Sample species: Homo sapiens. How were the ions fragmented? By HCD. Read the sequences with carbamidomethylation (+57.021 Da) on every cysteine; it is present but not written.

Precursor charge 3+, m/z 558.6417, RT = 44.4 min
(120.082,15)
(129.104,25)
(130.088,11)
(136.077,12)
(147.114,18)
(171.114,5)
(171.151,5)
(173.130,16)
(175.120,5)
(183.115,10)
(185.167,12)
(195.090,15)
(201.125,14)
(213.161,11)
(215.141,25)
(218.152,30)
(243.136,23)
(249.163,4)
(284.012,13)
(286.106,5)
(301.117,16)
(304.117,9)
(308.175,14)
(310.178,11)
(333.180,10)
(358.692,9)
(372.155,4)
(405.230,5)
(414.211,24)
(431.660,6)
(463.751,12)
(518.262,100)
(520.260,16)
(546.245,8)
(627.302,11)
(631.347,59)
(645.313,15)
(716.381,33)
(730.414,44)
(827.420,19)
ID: LETSDVVTVVLGQDAK - very high, 99%
Formula: C72H124N18O27
Calculated monoisotopic mass: 1672.8883 Da
Precursor error: +8.9 ppm
Explained intensity: 68%
From protein: Nectin-4 (NECTIN4, Q96NY8)
Location: 34-49
Taxon: Homo sapiens
Precursor neutral mass: 1672.903 Da
Order not shown by the fragments: L1-E2, T3-D5, V7-V9, G12-Q13
Ions assigned:
(120.082,15) "unknown"
(129.104,25) "y1-H2O"
(130.088,11) "y1-NH3"
(136.077,12) "unknown"
(147.114,18) "y1"
(171.114,5) "internal LG"
(171.151,5) "unknown"
(173.130,16) "unknown"
(175.120,5) "unknown"
(183.115,10) "unknown"
(185.167,12) "internal VL-CO"
(195.090,15) "unknown"
(201.125,14) "y2-NH3"
(213.161,11) "internal VL"
(215.141,25) "a2"
(218.152,30) "y2"
(243.136,23) "b2"
(249.163,4) "unknown"
(284.012,13) "unknown"
(286.106,5) "internal TSD-H2O"
(301.117,16) "internal GQD"
(304.117,9) "internal TSD"
(308.175,14) "unknown"
(310.178,11) "unknown"
(333.180,10) "y3"
(358.692,9) "unknown"
(372.155,4) "internal GQDA"
(405.230,5) "unknown"
(414.211,24) "unknown"
(431.660,6) "unknown"
(463.751,12) "unknown"
(518.262,100) "y5"
(520.260,16) "unknown"
(546.245,8) "b5"
(627.302,11) "b6-H2O"
(631.347,59) "y6"
(645.313,15) "b6"
(716.381,33) "unknown"
(730.414,44) "y7"
(827.420,19) "b8-H2O"